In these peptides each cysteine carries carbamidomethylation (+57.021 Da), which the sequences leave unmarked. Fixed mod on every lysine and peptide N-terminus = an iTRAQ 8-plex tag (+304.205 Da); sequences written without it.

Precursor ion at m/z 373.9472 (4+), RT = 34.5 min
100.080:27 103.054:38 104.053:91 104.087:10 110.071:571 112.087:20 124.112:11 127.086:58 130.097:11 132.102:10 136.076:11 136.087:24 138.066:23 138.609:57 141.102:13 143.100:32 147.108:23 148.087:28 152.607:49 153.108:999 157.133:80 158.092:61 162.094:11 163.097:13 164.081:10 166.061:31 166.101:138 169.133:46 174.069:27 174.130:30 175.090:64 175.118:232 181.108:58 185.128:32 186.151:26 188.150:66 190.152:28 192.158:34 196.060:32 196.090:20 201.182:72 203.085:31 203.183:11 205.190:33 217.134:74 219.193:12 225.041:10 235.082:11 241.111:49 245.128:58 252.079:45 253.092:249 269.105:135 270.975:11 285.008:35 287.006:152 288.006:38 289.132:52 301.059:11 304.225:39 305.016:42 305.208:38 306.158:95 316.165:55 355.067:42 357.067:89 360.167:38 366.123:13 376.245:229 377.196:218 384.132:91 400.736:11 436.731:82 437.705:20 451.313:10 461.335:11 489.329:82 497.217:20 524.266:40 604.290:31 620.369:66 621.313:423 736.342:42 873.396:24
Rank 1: AIMHDPFAMR
Assignment confidence: very high
Alternative assignments: none
Mods: only the fixed ones
Chemical formula: C59[13C]7H105N18[15N]O16S2
Calculated mass: 1491.7633 Da
Error: -2.4 ppm
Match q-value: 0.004
Protein: phosphoenolpyruvate carboxykinase (GTP) (A0A499PP01)
Location: 482-491
Protein's organism: Ctenopharyngodon idella
Precursor neutral mass: 1491.760 Da
Stretches of unproven order: none
Fragment assignments: 175.12 y1 | 306.16 y2 | 377.20 y3 | 524.27 y4 | 621.31 y5 | 736.34 y6 | 873.40 y7 | 376.25 b1 | 489.33 b2 | 620.37 b3 | 436.73 b5++ | 158.09 y1-NH3 | 289.13 y2-NH3 | 360.17 y3-NH3 | 604.29 y5-NH3 | 461.34 a2 | 316.17 internal PFA | 384.13 internal MHD | 497.22 internal IMHD | 104.05 imm M | 110.07 imm H | 112.09 imm R-NH3 | 305.21 whole tag

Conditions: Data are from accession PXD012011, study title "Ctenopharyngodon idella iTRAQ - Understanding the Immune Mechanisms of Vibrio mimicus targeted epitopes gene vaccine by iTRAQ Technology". Species sampled: Ctenopharyngodon idella. Protease for the digest: trypsin. For these measurements the instrument was Q Exactive.